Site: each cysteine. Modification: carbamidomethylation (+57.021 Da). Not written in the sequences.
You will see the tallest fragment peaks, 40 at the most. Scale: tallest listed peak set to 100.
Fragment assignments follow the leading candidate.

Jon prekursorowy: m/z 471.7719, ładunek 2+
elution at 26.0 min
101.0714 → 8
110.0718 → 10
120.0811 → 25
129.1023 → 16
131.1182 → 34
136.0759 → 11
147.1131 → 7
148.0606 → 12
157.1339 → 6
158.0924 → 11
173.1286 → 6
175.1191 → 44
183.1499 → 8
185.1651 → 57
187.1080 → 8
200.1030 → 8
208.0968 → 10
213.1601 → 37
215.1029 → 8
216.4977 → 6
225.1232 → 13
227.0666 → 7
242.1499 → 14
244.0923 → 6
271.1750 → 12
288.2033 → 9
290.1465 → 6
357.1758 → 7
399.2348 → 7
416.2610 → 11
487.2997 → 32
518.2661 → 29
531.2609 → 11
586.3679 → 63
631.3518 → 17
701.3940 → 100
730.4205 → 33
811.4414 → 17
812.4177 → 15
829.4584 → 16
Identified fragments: 175.1191 [y1 +R], 288.2033 [y2 +L], 416.2610 [y3 +Q], 487.2997 [y4 +A], 586.3679 [y5 +V], 701.3940 [y6 +D], 829.4584 [y7 +Q], 242.1499 [b2 +LQ], 357.1758 [b3 +D], 158.0924 [y1-NH3], 271.1750 [y2-NH3], 399.2348 [y3-NH3], 811.4414 [y7-H2O], 225.1232 [b2-NH3], 187.1080 [int(DV-CO)], 200.1030 [int(AQ)], 215.1029 [int(DV)], 244.0923 [int(QD)], 101.0714 [immonium Q]
Possible sequences:
  LQDVAQLR - near certain
Mods: none | Theoretical neutral mass: 941.5294 Da | Matched intensity: 52% | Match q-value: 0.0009 | Source protein: Extended synaptotagmin-1 (Esyt1, Q3U7R1) | Taxon: Mus musculus | Precursor neutral mass: 941.529 Da | Termini: one end was not made by the enzyme

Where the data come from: The sample was taken from Mus musculus. Digest: trypsin. Spectrometer: Q Exactive HF.